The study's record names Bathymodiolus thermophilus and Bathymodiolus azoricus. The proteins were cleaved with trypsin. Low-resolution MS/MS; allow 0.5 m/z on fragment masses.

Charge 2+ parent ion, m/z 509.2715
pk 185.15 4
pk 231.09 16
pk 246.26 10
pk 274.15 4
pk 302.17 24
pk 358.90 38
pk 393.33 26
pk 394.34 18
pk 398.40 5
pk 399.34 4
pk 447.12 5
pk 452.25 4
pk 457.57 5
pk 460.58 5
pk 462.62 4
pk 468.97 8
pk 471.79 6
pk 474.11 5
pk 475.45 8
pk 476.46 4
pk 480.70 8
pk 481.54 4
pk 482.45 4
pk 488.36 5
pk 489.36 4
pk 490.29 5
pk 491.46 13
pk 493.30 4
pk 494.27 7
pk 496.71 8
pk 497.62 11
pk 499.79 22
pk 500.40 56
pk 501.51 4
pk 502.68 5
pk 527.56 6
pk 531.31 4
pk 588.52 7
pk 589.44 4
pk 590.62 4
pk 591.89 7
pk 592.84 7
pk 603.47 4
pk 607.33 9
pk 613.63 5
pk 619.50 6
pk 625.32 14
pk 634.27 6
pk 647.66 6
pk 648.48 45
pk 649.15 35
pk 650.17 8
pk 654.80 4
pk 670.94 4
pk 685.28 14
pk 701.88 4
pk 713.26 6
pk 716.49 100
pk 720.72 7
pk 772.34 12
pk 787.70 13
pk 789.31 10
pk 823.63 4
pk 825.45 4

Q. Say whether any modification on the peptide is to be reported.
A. Modifications to report: none.

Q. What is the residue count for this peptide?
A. 9 amino acid residues.

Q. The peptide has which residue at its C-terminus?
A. R = arginine.

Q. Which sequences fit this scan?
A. DDAPIIFAR, probability 0.99

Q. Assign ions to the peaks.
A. b2+ at 231.09; y2+ at 246.26; a3+ at 274.15; b3+ at 302.17; y6++ at 358.90; y3+ at 393.33; b5-H2O+ at 494.27; p-H2O++ at 500.40; b6-H2O+ at 607.33; y5+ at 619.50; b6+ at 625.32; y6+ at 716.49; b7+ at 772.34; y7+ at 787.70; b8-H2O+ at 825.45

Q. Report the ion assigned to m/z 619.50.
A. Peak m/z 619.50 -> y5+: the last 5 residues (IIFAR), charge 1+.

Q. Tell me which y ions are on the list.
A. y2, y3, y5, y6 and y7.

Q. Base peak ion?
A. m/z 716.49 is assigned as y6+, that is, the last 6 residues (PIIFAR), charge 1+.

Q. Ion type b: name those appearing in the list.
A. b2, b3, b6 and b7.